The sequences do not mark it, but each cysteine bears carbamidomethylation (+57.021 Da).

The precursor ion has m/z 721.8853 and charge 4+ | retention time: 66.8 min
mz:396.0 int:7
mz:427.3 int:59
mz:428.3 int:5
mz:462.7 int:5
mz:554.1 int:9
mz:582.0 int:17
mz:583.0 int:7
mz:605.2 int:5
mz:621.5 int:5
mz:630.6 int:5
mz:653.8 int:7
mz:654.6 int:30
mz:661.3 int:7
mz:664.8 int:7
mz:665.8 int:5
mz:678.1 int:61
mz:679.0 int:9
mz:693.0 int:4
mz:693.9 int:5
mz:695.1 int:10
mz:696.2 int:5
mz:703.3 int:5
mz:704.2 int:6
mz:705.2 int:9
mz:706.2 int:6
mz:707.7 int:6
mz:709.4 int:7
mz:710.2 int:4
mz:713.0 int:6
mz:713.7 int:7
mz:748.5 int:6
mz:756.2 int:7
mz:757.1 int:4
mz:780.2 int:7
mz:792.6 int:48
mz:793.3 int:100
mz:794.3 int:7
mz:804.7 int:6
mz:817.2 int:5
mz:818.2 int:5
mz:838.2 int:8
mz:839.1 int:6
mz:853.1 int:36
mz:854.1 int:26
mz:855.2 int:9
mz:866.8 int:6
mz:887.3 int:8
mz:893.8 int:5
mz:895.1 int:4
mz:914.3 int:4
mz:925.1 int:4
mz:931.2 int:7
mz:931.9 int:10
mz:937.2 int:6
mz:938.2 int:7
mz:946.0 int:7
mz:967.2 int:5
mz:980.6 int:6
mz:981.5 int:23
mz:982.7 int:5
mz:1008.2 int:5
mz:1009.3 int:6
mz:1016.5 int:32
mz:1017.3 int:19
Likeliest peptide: AAVAWEPNKPLVIEDVEVAPPQAGEVR
Match probability: 90%
Other candidates: none in contention
PTMs: none | Molecular formula: C130H206N34O40 | Error: -0.3 ppm | Cleavages seen: 3 of 26 | Neutral mass: 2883.512 Da | Residues the ladder does not order: A1-E17, P20-R27
Identified fragments: [(853.1, "y8"), (427.3, "y8++"), (931.9, "b17++"), (981.5, "b18++ +V"), (1016.5, "b19++ +A")]

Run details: Proteins were proteolysed with trypsin. Fragmented using CID. Fragment m/z values are accurate only to about 0.5.